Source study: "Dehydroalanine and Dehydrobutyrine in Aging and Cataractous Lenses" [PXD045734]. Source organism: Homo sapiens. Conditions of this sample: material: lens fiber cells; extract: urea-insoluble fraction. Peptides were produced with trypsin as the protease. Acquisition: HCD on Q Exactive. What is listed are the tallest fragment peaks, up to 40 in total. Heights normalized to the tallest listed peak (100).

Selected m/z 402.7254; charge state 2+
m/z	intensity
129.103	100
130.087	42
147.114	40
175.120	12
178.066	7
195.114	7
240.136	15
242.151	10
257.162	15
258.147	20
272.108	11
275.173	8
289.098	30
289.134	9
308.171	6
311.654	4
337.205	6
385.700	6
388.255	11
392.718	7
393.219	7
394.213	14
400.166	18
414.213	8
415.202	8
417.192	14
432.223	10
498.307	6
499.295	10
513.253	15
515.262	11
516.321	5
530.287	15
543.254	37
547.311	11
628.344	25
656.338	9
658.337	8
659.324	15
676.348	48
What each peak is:
m/z 129.103: y1-H2O
m/z 130.087: y1-NH3
m/z 147.114: y1
m/z 242.151: int. QI
m/z 257.162: y3-H2O
m/z 258.147: y3-NH3
m/z 272.108: b2-NH3
m/z 275.173: y3
m/z 289.098: int. C[Carbamidomethyl]Q
m/z 289.134: b2
m/z 388.255: y4
m/z 394.213: prec-NH3++
m/z 400.166: b3-NH3
m/z 417.192: b3
m/z 499.295: y5-NH3
m/z 513.253: b4-NH3
m/z 516.321: y5
m/z 658.337: b6
m/z 659.324: y6-NH3
m/z 676.348: y6
Ranked matches:
#1 KC[Carbamidomethyl]QIAGK: low, 50%
#2 KC[Carbamidomethyl]IQAGK: very low, 25%
#3 anything else: very low, 25%
These differ by one swap of neighbours.